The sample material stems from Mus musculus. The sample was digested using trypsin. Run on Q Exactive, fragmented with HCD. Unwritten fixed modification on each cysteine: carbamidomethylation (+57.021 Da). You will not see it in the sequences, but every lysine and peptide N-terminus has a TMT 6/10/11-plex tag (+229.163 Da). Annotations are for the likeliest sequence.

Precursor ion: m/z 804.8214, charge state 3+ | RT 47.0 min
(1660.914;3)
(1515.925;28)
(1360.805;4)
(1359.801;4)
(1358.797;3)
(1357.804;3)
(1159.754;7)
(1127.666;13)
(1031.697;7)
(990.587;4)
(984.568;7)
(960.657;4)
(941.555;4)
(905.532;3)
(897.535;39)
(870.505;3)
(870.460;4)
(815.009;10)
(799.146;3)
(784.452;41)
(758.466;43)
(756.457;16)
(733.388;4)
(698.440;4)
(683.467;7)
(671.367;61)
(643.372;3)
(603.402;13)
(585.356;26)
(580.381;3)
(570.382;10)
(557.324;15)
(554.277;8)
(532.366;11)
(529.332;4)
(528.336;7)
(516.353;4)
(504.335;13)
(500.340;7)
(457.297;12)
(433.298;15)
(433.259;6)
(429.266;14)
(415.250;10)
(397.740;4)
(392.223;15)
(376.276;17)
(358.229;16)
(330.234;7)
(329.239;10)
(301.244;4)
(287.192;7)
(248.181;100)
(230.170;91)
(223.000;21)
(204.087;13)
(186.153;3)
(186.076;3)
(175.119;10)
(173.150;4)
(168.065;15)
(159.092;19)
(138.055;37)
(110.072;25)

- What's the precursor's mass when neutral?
  2411.442 Da, i.e. (m/z − 1.00728) × 3.

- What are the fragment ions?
  y1 +K = 376.276, y2 +G = 433.298, y3 +V = 532.366, y4 +A = 603.402, y5 +K = 960.657, y6 +A = 1031.697, y6++ = 516.353, y8 +GA = 1159.754, y8++ = 580.381, y12 = 1515.925, y12++ = 758.466, y13++ +I = 815.009, b1 +G = 287.192, b2 +A = 358.229, b3 +A = 429.266, b4 +Q = 557.324, b5 +N = 671.367, b6 +I = 784.452, b7 +I = 897.535, b15++ = 905.532, b17++ +AV = 990.587, a2 = 330.234, a4 = 529.332, a5 = 643.372, a6 = 756.457, p-NH3+++ = 799.146, internal-AAK = 500.340, whole tag = 230.170

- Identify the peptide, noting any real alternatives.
  GAAQNIIPASTGAAKAVGK [high]

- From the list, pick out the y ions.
  y1, y2, y3, y4, y5, y6, y8, y12 and y13.

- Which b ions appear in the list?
  b1, b2, b3, b4, b5, b6, b7, b15 and b17.

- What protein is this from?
  Glyceraldehyde-3-phosphate dehydrogenase (Gapdh, P16858), residues 199 to 217 (not unique: other genes encoding it, 5).

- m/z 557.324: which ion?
  The m/z 557.324 peak is b4, meaning the first 4 residues (GAAQ), charge 1+.